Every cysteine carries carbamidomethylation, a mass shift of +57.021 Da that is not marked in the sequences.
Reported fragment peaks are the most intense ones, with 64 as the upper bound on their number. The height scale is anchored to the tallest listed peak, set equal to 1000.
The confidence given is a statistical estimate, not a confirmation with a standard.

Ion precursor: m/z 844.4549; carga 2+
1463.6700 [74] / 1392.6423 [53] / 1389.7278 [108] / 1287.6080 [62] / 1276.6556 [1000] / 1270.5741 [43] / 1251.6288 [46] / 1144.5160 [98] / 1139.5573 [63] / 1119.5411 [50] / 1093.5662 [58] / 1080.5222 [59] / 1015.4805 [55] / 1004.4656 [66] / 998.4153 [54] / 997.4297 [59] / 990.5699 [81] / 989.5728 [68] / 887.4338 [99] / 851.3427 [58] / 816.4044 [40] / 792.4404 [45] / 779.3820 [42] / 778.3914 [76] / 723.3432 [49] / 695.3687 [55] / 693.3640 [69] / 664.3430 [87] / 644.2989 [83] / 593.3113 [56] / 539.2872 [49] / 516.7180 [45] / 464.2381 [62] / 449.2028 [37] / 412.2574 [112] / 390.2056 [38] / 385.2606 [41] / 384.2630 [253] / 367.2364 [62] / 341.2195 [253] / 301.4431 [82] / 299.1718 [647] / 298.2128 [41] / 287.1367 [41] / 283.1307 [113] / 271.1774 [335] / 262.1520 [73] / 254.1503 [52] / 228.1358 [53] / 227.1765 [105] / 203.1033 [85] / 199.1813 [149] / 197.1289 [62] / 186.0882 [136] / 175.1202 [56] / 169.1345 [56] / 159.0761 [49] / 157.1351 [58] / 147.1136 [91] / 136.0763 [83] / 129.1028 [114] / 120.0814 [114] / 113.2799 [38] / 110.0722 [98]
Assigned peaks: 136.0763 (Y immonium), 186.0882 (b3+), 271.1774 (a4+), 283.1307 (y2+), 298.2128 (internal AIL), 299.1718 (b4+), 384.2630 (a5+), 412.2574 (b5+), 693.3640 (internal PVQRPD), 695.3687 (y12++), 989.5728 (b10+), 990.5699 (b10+ M+1), 1080.5222 (y9+), 1276.6556 (y11+), 1389.7278 (y12+)
What it could be:
1) GGAILPVQRPDVTTTY: 60%
2) something unlisted: 40%

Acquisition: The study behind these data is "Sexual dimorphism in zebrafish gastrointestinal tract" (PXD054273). Sample organism: Danio rerio. Conditions of this sample: material: gastrointestinal tract. The protein sample was treated with trypsin for digestion. The measurements used Q Exactive HF as the mass spectrometer and HCD for fragmentation.